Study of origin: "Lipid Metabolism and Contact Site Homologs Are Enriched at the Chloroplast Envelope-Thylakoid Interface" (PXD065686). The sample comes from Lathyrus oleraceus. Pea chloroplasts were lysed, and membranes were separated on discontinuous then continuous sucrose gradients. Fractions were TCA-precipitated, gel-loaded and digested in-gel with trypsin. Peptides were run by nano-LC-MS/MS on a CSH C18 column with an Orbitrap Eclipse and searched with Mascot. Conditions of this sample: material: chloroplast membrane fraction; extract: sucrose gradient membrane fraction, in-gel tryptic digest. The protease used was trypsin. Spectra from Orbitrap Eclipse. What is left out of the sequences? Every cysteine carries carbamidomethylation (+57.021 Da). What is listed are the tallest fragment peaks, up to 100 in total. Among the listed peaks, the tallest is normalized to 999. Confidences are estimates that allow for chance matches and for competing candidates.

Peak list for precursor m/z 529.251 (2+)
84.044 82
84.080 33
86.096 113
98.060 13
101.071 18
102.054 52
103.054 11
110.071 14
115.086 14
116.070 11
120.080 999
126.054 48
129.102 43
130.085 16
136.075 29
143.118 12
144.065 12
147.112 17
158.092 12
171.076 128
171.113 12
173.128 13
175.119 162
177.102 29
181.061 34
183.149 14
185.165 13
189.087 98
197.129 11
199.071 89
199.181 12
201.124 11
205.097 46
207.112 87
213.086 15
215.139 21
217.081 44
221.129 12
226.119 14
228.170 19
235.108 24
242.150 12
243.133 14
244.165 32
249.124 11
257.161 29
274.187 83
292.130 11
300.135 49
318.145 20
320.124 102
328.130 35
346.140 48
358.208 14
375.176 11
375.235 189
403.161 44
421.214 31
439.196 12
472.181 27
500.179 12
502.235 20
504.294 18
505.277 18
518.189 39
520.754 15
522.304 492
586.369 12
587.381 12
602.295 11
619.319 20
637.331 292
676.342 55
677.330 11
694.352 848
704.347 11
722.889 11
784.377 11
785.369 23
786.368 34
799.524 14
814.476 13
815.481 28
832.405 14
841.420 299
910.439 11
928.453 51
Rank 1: ESFGDFTVR - 99%
PTMs: none | Formula: C47H68N12O16 | Theoretical neutral mass: 1056.4876 Da | Explained intensity: 80% | Cleavages seen: 8 of 8 | Neutral mass: 1056.487 Da | Residues the ladder does not order: none
Peak annotations: [(84.044, "imm. E-H2O"), (102.054, "a1"), (120.080, "imm. F"), (158.092, "y1-NH3"), (173.128, "TV-CO internal"), (175.119, "y1"), (177.102, "FG-CO internal"), (189.087, "a2"), (199.071, "b2-H2O"), (201.124, "TV internal"), (205.097, "FG internal"), (207.112, "SF-CO internal"), (217.081, "b2"), (221.129, "FT-CO internal"), (235.108, "SF internal"), (249.124, "FT internal"), (257.161, "y2-NH3"), (274.187, "y2"), (292.130, "SFG internal"), (320.124, "FGD internal"), (346.140, "b3-H2O"), (358.208, "y3-NH3"), (375.235, "y3"), (403.161, "b4-H2O"), (421.214, "y7++"), (504.294, "y4-H2O"), (505.277, "y4-NH3"), (518.189, "b5-H2O"), (522.304, "y4"), (619.319, "y5-H2O"), (637.331, "y5"), (676.342, "y6-H2O"), (677.330, "y6-NH3"), (694.352, "y6"), (841.420, "y7"), (910.439, "y8-H2O"), (928.453, "y8")]